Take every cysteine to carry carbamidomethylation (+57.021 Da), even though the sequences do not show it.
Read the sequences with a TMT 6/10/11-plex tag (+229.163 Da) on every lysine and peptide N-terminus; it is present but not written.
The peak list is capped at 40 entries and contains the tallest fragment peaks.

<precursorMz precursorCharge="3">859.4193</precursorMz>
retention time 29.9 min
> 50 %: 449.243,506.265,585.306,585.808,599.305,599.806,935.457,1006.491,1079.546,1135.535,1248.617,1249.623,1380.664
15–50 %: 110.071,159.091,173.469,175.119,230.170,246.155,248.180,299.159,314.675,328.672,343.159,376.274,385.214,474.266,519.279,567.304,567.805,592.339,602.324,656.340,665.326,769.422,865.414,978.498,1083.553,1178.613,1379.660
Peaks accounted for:
y1	175.12
y2	246.16
y4	474.27
y5	602.32
y8	935.46
y9	1006.49
y10	1135.54
y11	1248.62
y12	1379.66
b3	519.28
b4	656.34
b4^2	328.67
b5	769.42
b5^2	385.21
b6^2	449.24
b7^2	506.27
b8^2	599.31
b4-CH4SO	592.34
imm(H)	110.07
imm(W)	159.09
intact tag	230.17
b8^2 M+1	599.81
y11 M+1	1249.62
y12 M+1	1380.66
ID: AAM[Oxidation]HLQNWMIEAGFEQVEAR, 99%
Calculated monoisotopic mass: 2575.2515 Da | Explained intensity: 67% | Bonds covered: 14 of 19 | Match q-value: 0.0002 | Protein's organism: Chaetomium thermophilum | Precursor neutral mass: 2575.236 Da | Stretches of unproven order: A1-M3, G13-E15, V17-E18

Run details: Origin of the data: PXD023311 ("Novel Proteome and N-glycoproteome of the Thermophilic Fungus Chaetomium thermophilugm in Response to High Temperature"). The sample material stems from Thermochaetoides thermophila. Digested with trypsin. Fragmentation by HCD; spectra measured on Q Exactive Plus.